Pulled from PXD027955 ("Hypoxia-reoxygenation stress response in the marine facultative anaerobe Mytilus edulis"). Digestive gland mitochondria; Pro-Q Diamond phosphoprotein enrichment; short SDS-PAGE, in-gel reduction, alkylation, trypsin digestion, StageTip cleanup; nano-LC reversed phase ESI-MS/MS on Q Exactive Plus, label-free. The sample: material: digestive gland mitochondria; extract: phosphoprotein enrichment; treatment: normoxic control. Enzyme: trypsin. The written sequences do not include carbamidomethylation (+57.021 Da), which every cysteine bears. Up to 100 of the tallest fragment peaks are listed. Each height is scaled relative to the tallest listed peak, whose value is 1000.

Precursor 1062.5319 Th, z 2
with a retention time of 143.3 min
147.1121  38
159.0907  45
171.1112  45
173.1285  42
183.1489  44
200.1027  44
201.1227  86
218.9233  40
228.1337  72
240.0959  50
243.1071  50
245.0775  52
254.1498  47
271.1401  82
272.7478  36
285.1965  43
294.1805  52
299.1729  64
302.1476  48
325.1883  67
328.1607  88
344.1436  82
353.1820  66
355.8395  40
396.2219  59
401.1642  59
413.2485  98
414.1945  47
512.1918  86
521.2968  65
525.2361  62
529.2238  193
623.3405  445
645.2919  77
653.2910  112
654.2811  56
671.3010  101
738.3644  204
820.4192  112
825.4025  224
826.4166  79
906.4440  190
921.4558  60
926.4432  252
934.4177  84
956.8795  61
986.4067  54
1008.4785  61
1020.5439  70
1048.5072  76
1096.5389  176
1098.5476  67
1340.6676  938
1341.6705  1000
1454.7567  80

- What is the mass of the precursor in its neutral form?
  First m/z − 1.00728, then × 2: 2123.049 Da.

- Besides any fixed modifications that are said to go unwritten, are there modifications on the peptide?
  Yes, specifically deamidation on N15.

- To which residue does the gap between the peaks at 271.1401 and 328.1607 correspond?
  The difference is 57.0206, which corresponds to glycine (G), residue mass 57.0215.

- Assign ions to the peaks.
  y1 147.1121; internal GI 171.1112; internal AQ 200.1027; b3 271.1401; y2 294.1805; internal QGI 299.1729; internal PFG 302.1476; b4 328.1607; internal IDD 344.1436; internal GIDD 401.1642; internal QGID 414.1945; y5 623.3405; b7-H2O 653.2910; b7-NH3 654.2811; b7 671.3010; y6 738.3644; y7 825.4025; y8 926.4432; y10 1096.5389; y12 1340.6676; y12 isotope 1341.6705

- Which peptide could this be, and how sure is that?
  AAQGIDDIPFGITSN(deam)TDIFK
Chance of being right: 99%

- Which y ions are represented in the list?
  y1, y2, y5, y6, y7, y8, y10 and y12.

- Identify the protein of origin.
  Protein disulfide-isomerase (MEDL_49254, A0A8S3TYR7), residues 171 to 190.